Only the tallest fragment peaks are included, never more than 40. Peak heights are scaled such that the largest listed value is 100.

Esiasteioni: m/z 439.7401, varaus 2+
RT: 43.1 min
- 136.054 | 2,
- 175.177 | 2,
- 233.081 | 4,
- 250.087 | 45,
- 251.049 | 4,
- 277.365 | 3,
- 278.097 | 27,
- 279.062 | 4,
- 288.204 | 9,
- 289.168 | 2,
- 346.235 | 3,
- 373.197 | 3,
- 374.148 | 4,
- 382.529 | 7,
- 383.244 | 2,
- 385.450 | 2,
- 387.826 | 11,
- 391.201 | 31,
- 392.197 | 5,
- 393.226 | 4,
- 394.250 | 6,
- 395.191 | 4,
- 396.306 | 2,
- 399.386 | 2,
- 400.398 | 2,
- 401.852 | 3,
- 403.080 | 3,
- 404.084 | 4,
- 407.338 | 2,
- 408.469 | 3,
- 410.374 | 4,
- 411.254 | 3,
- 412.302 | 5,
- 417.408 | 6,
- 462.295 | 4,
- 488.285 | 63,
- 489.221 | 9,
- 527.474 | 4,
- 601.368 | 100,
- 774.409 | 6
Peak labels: y_2 = 288.204; y_4 = 488.285; y_5 = 601.368; b_3 = 391.201; b_3-H2O = 373.197
Top hit: NYLAELR (strong, 95%)
Mass error: -0.1 ppm; Bond coverage: 3 of 6; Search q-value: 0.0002; Protein: Succinate dehydrogenase flavoprotein subunit (TCDM_04262, V5BR79); Position in protein: 350-356; Precursor neutral mass: 877.466 Da; Order not shown by the fragments: N1-Y2, A4-E5, L6-R7

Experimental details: The sample under study is from Trypanosoma cruzi Dm28c. Experimental condition: strain: Dm28c; genotype: wild type. The peptides come from proteins digested with trypsin. Spectra were acquired on LTQ Orbitrap XL ETD.